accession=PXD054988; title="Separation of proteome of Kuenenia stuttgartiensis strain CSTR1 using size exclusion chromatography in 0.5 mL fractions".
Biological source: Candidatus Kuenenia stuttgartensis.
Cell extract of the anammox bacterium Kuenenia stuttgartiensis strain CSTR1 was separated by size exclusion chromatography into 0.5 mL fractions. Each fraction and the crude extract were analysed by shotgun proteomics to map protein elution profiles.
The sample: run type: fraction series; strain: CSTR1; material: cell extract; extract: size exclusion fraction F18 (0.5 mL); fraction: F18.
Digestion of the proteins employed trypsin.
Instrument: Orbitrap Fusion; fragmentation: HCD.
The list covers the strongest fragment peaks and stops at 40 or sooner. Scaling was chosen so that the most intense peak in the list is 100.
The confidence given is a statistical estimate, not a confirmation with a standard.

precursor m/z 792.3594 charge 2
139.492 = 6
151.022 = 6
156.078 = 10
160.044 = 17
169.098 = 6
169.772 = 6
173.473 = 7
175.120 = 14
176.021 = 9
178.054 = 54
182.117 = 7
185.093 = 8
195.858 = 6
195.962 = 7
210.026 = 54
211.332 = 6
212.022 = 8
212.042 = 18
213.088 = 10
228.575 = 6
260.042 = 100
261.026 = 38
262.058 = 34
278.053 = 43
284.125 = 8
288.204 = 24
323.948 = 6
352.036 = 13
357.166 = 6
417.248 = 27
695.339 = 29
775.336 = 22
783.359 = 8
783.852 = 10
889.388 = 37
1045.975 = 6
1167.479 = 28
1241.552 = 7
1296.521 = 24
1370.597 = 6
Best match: [Carbamidomethyl]-RETGC[Carbamidomethyl]IDYDELR
Probability: 85%
Close rivals: something else [15%]
Mods: carbamidomethylation on the N-terminus and carbamidomethylation on C5; Chemical formula: C64H102N20O25S; Intensity explained: 29%; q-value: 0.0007; Protein's organism: Kuenenia stuttgartiensis; Precursor neutral mass: 1582.704 Da; Stretches of unproven order: T3-D7, Y8-D9
Fragment annotation: 175.120 y_1; 288.204 y_2; 417.248 y_3; 695.339 y_5; 1241.552 y_10; 1370.597 y_11; 889.388 b_7; 1167.479 b_9; 1296.521 b_10; 783.359 parent-H2O 2+; 783.852 parent-NH3 2+